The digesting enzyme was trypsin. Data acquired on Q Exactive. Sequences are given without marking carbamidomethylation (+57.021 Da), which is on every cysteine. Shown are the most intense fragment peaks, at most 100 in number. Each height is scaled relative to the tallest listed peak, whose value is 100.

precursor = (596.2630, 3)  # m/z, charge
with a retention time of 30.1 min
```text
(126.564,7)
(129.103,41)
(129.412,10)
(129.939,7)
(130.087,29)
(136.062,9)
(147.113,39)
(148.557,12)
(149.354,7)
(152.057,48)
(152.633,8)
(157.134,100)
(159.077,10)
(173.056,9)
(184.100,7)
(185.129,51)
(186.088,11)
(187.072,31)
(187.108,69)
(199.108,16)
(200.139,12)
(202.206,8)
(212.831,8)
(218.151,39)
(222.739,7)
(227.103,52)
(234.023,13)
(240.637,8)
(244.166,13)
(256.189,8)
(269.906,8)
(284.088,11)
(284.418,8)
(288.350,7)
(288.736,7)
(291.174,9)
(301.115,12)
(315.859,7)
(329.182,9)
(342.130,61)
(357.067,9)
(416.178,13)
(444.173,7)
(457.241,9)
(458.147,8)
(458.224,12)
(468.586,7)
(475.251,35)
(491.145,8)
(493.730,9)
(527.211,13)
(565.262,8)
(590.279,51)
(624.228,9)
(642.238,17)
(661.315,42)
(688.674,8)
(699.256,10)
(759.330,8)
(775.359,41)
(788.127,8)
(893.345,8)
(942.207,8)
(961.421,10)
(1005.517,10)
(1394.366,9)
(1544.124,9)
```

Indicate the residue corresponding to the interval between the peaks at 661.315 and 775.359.
The peaks are 114.044 apart, matching asparagine (N) with residue mass 114.043.

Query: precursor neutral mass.
The m/z less the proton mass (1.00728), all multiplied by 3, is 1785.767 Da.

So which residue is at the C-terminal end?
It is lysine (K).

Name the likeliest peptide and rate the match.
LAPEDGQDGENADQEAK
ID confidence: 99%

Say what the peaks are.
{"y1": 147.113, "y2": 218.151, "y4": 475.251, "y5": 590.279, "y6": 661.315, "y7": 775.359, "y9": 961.421, "b2": 185.129, "y1-H2O": 129.103, "y1-NH3": 130.087, "y2-H2O": 200.139, "y3-H2O": 329.182, "y4-H2O": 457.241, "y4-NH3": 458.224, "b6-H2O": 565.262, "a2": 157.134, "int DGQ": 301.115, "int PED": 342.130, "int ADQE": 444.173, "int PEDGQ": 527.211, "int PEDGQD": 642.238}

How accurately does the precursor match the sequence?
The deviation from the calculated m/z of 596.2624 is +1.0 ppm.

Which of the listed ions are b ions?
b2.